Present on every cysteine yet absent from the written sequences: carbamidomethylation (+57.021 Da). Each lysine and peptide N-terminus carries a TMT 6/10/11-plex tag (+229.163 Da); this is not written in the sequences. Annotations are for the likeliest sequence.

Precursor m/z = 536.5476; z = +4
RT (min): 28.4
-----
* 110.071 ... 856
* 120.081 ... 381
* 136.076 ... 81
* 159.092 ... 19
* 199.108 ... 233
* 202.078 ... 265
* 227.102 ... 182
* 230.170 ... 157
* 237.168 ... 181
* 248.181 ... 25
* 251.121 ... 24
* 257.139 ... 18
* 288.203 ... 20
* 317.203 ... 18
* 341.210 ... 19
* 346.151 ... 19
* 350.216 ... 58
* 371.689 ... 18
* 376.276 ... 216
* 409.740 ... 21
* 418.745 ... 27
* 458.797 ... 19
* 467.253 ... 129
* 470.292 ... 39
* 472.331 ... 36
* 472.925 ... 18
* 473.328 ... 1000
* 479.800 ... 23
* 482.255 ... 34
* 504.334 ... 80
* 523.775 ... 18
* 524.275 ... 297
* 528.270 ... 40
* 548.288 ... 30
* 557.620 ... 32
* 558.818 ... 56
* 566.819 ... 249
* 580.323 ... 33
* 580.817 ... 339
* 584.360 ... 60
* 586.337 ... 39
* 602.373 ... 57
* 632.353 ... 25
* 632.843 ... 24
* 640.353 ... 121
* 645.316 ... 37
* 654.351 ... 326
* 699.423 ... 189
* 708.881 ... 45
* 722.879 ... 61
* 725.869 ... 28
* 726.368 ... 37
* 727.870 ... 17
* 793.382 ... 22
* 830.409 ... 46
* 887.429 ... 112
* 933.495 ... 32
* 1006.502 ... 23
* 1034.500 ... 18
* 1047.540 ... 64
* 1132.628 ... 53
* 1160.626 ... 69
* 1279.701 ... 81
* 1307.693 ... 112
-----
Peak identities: H immonium = 110.071, F immonium = 120.081, PE-CO internal = 199.108, PE internal = 227.102, tag ion = 230.170, y2++ = 237.168, y4-H2O++ = 341.210, y4++ = 350.216, y1 = 376.276, b5++ = 409.740, y5++ = 418.745, b6++ = 467.253, b2-NH3 = 470.292, y2 = 473.328, b10+++ = 482.255, b7++ = 524.275, b12+++ = 557.620, b8++ = 580.817, y3-H2O = 584.360, y3 = 602.373, b9++ = 654.351, y4 = 699.423, b10++ = 722.879, b6 = 933.495, b7 = 1047.540, a8 = 1132.628, b8 = 1160.626, a9 = 1279.701, b9 = 1307.693
Candidate: TRPFSDNIFHPEPK (prob. 99%)
Mods: only the fixed ones; Monoisotopic mass: 2142.1628 Da; Intensity explained: 76%; Protein match: Glycerophosphodiester phosphodiesterase (EU348_10880, A0A411DMT4); Location: 157-170; Observed mass: 2142.161 Da; Residues the ladder does not order: T1-S5

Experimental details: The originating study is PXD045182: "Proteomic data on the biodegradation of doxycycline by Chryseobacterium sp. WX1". Origin (species): Chryseobacterium sp. P567. The sample: strain: WX1; material: cells; time: 24 h; medium: doxycycline degradation medium. Digestion: trypsin. The mass spectrometer used was Orbitrap Exploris 480, with HCD as the fragmentation method.